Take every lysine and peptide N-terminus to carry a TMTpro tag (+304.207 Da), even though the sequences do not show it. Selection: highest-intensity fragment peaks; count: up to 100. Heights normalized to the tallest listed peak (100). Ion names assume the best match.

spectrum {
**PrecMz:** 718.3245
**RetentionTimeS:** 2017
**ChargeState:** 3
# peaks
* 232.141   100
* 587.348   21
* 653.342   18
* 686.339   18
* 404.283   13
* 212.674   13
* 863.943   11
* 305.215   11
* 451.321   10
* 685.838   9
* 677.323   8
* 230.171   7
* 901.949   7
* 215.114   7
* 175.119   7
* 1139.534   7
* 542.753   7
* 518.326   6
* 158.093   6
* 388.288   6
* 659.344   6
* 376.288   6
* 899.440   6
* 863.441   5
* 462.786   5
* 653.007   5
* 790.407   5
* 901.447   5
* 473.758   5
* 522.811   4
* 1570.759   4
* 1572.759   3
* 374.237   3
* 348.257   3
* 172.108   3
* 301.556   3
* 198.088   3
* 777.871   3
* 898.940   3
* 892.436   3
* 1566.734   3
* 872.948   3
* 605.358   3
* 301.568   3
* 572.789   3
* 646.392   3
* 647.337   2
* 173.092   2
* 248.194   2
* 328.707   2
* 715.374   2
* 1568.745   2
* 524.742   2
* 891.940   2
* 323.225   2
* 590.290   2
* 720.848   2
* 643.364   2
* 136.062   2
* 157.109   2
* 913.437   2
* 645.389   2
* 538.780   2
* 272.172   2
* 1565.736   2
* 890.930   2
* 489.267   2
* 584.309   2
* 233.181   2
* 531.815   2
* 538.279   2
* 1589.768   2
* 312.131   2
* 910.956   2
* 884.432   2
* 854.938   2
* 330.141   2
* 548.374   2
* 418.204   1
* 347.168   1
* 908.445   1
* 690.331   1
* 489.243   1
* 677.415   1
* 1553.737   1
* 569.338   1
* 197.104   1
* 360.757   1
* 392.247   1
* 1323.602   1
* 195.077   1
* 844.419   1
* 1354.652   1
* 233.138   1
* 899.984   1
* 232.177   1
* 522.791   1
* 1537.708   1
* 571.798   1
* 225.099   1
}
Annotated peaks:
- 175.119: y1 +R
- 232.141: y2 +G
- 347.168: y3 +D
- 418.204: y4 +A
- 489.243: y5 +A
- 590.290: y6 +T
- 677.323: y7 +S
- 790.407: y8 +L
- 473.758: y9^2+ +R
- 538.279: y10^2+ +E
- 404.283: b1 +V
- 518.326: b2 +N
- 157.109: y1-H2O
- 158.093: y1-NH3
- 215.114: y2-NH3
- 330.141: y3-NH3
- 572.789: y11-H3PO4^2+
- 685.838: y13-H3PO4^2+
- 587.348: b3-H3PO4
- 376.288: a1
- 173.092: int. TA
- 305.215: cleaved tag
- 538.780: y10^2+ isotope
Proposed sequence: VNS[+79.9663]PES[+79.9663]ERLSTAADGR - 0.99
Mods: phosphorylation on S3 and phosphorylation on S6 | Bonds covered: 12 of 15 | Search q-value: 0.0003 | Taxon: Mus musculus | Precursor neutral mass: 2151.952 Da | Residues the ladder does not order: S3-S6

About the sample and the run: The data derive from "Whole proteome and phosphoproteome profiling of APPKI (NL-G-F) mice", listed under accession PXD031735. Species sampled: Mus musculus. Sample details: material: brain. Enzymatic digestion was performed using trypsin. Mass spectrometer: Q Exactive HF. Fragmentation method: HCD.